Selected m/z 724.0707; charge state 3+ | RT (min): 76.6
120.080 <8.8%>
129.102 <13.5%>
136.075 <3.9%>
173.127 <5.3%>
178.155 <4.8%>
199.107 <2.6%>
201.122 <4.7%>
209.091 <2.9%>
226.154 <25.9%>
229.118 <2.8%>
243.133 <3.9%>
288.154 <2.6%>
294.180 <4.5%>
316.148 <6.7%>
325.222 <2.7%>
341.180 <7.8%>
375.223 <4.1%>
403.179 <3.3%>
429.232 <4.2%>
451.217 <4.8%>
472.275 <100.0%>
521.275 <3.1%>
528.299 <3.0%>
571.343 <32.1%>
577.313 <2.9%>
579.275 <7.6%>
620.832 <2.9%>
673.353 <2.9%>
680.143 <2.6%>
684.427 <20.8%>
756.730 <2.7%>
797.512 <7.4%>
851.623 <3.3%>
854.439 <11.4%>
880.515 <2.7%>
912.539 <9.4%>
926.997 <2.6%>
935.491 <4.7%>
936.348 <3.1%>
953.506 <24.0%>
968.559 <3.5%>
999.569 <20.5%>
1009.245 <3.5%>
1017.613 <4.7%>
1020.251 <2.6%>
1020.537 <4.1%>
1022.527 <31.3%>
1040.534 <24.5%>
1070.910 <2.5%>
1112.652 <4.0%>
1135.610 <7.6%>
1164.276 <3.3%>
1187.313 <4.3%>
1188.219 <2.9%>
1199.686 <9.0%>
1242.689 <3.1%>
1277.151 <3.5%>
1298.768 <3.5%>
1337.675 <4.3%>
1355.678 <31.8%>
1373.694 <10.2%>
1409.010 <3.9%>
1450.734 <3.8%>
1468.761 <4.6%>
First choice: EPIEQKFVSISDLLVPKDL
Estimated probability: 99%
Modifications: none; Chemical formula: C100H164N22O31; Theoretical neutral mass: 2169.1933 Da; Precursor error: -1.4 ppm; Share of listed intensity explained: 74%; Bonds covered: 9 of 18; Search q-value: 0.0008; From protein: Rab GDP dissociation inhibitor beta (GDI2, P50397); Measured neutral mass: 2169.190 Da; Stretches of unproven order: E1-V8, K17-L19
What each peak is:
120.080 <8.8%> = immonium F
129.102 <13.5%> = ?
136.075 <3.9%> = ?
173.127 <5.3%> = internal-SI-CO
178.155 <4.8%> = ?
199.107 <2.6%> = a2
201.122 <4.7%> = internal-SI
209.091 <2.9%> = b2-H2O
226.154 <25.9%> = internal-PK
229.118 <2.8%> = y2-H2O
243.133 <3.9%> = internal-IE
288.154 <2.6%> = internal-SIS
294.180 <4.5%> = ?
316.148 <6.7%> = internal-ISD
325.222 <2.7%> = internal-VPK
341.180 <7.8%> = internal-PKD
375.223 <4.1%> = y3
403.179 <3.3%> = internal-SISD
429.232 <4.2%> = internal-ISDL
451.217 <4.8%> = b4-H2O
472.275 <100.0%> = y4
521.275 <3.1%> = ?
528.299 <3.0%> = ?
571.343 <32.1%> = y5
577.313 <2.9%> = b10-H2O^2
579.275 <7.6%> = b5-H2O
620.832 <2.9%> = b11-H2O^2
673.353 <2.9%> = ?
680.143 <2.6%> = ?
684.427 <20.8%> = y6
756.730 <2.7%> = ?
797.512 <7.4%> = y7
851.623 <3.3%> = ?
854.439 <11.4%> = b7-H2O
880.515 <2.7%> = ?
912.539 <9.4%> = y8
926.997 <2.6%> = ?
935.491 <4.7%> = ?
936.348 <3.1%> = ?
953.506 <24.0%> = b8-H2O
968.559 <3.5%> = ?
999.569 <20.5%> = y9
1009.245 <3.5%> = ?
1017.613 <4.7%> = ?
1020.251 <2.6%> = ?
1020.537 <4.1%> = ?
1022.527 <31.3%> = ?
1040.534 <24.5%> = b9-H2O
1070.910 <2.5%> = ?
1112.652 <4.0%> = y10
1135.610 <7.6%> = ?
1164.276 <3.3%> = ?
1187.313 <4.3%> = ?
1188.219 <2.9%> = ?
1199.686 <9.0%> = y11
1242.689 <3.1%> = ?
1277.151 <3.5%> = ?
1298.768 <3.5%> = ?
1337.675 <4.3%> = ?
1355.678 <31.8%> = b12-H2O
1373.694 <10.2%> = b12
1409.010 <3.9%> = ?
1450.734 <3.8%> = ?
1468.761 <4.6%> = b13-H2O

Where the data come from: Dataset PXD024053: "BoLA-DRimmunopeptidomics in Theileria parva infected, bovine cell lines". Organism of origin: Bos taurus. Prep note: protease digestion skipped.